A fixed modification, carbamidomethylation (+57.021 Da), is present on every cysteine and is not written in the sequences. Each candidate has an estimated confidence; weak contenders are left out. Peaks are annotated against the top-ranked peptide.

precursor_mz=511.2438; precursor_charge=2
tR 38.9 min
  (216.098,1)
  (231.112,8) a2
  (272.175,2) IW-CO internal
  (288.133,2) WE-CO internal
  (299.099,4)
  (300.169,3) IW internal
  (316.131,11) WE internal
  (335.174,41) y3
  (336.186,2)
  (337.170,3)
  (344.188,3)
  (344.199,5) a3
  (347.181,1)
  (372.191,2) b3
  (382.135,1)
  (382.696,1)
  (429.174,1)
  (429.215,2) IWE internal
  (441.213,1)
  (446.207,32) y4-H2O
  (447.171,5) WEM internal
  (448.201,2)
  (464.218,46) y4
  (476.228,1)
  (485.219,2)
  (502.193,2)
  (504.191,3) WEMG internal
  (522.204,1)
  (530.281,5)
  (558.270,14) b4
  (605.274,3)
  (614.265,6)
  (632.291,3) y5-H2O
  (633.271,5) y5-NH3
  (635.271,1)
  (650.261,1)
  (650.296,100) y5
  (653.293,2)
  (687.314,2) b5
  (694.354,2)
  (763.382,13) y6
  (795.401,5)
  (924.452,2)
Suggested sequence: [-18.0106]-EFIWEMGK - likely, 75%
Neutral mass: 1020.473 Da

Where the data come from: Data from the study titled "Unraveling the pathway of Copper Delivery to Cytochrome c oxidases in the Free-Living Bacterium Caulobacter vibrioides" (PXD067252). This sample is of Caulobacter vibrioides NA1000 origin. Sample details: strain: NA1000; material: whole cells. Protein digestion was performed with trypsin. The peptides were measured on timsTOF Pro.